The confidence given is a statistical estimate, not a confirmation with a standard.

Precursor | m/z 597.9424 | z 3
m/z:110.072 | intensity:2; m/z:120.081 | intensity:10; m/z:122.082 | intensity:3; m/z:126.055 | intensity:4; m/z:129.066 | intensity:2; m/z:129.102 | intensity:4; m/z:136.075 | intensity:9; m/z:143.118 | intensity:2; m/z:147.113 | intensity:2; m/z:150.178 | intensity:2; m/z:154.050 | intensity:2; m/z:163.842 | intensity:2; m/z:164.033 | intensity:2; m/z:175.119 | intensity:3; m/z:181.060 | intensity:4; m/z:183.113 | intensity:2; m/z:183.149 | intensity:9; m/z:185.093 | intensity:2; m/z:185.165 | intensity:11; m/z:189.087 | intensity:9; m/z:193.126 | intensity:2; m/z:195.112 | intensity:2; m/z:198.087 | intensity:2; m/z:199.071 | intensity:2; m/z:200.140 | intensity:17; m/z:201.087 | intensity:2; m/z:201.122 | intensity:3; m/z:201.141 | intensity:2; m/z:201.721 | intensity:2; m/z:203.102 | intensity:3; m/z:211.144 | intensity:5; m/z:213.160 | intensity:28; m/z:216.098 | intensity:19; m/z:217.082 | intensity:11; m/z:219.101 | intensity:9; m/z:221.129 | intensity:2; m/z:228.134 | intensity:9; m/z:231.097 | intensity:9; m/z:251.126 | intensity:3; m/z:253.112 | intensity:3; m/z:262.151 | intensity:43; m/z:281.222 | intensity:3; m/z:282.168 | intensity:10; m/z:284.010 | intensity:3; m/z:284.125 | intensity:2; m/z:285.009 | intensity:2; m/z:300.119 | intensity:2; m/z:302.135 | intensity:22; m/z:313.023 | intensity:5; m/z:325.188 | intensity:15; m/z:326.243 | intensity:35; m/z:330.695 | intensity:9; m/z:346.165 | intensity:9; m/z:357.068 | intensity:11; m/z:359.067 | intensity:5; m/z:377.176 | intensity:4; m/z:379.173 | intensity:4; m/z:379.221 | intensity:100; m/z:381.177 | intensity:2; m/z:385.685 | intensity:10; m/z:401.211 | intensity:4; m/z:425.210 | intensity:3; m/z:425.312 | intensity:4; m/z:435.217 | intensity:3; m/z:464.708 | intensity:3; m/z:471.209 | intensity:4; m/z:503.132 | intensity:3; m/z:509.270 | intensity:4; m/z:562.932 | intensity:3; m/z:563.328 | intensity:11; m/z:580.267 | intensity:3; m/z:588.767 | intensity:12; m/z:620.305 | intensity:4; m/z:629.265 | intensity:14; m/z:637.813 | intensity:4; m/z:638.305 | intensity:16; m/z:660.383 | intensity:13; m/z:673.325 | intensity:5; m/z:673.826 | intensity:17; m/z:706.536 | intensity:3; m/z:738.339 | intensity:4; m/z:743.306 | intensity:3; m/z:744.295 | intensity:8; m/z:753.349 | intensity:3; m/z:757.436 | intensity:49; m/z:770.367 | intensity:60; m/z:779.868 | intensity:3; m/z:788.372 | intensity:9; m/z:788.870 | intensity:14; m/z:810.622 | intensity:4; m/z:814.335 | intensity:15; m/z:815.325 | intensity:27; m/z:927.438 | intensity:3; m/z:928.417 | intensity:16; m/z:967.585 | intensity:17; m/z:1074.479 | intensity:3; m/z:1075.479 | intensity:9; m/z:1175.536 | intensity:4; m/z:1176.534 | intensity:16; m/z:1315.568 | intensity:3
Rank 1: SQTEAVTFLAN[+0.9840]HDDSR, near certain, 99%
Modifications: deamidation on N11
Bond coverage: 13 of 15
Protein match: Polymerase delta-interacting protein 2 (POLDIP2, Q9Y2S7)
Annotated peaks: 110.072 (Imm-H), 120.081 (Imm-F), 175.119 (y1), 198.087 (b2-H2O), 199.071 (b2-NH3), 216.098 (b2), 262.151 (y2), 284.125 (internal TEA-H2O), 300.119 (b3-NH3), 302.135 (internal TEA), 377.176 (y3), 464.708 (y8++), 588.767 (y10++), 629.265 (y5), 638.305 (y11++), 673.826 (y12++), 738.339 (y13++), 744.295 (y6), 779.868 (y14-H2O++), 788.870 (y14++), 815.325 (y7), 928.417 (y8), 1075.479 (y9), 1176.534 (y10)

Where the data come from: Taxonomy: Homo sapiens. Enzyme: trypsin. Ion dissociation was performed by HCD.